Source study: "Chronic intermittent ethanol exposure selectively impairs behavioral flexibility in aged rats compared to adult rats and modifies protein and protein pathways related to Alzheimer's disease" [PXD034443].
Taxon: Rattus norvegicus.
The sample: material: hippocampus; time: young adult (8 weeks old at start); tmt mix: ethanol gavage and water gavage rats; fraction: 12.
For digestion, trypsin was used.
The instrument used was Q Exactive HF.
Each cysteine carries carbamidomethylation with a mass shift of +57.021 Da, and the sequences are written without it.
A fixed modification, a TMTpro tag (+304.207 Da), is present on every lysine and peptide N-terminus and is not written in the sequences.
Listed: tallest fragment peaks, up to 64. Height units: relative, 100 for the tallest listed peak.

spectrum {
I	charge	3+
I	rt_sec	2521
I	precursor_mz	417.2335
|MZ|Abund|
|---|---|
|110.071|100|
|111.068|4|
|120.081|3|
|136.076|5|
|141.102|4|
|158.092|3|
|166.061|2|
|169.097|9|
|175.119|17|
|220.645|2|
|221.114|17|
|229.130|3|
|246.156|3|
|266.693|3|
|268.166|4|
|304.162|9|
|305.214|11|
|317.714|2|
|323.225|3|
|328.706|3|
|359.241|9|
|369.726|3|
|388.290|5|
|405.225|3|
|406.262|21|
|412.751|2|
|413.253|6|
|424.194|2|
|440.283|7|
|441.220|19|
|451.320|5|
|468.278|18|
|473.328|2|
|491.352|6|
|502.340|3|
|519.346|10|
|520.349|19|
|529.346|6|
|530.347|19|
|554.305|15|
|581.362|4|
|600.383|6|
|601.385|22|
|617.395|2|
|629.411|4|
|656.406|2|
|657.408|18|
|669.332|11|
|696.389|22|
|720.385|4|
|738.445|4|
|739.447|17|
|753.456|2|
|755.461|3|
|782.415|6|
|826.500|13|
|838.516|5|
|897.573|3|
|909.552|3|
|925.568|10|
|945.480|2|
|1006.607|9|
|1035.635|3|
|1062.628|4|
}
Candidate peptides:
- YLDIHER (prob. 0.99)
Modified residues: only the fixed ones
Elemental formula: C50[13C]7H89N13[15N]2O16
Calculated mass: 1248.6787 Da
Bonds covered: 6 of 6
Protein: Mitochondrial import inner membrane translocase subunit Tim10 (Timm10, P62074)
Observed mass: 1248.679 Da
Residues whose order the peaks leave open: none
Peak assignments: 110.071 (immonium H), 136.076 (immonium Y), 158.092 (y1-NH3), 175.119 (y1), 221.114 (y3++), 304.162 (y2), 305.214 (intact tag), 424.194 (y3-NH3), 440.283 (a1), 441.220 (y3), 468.278 (b1), 554.305 (y4), 581.362 (b2), 669.332 (y5), 696.389 (b3), 782.415 (y6)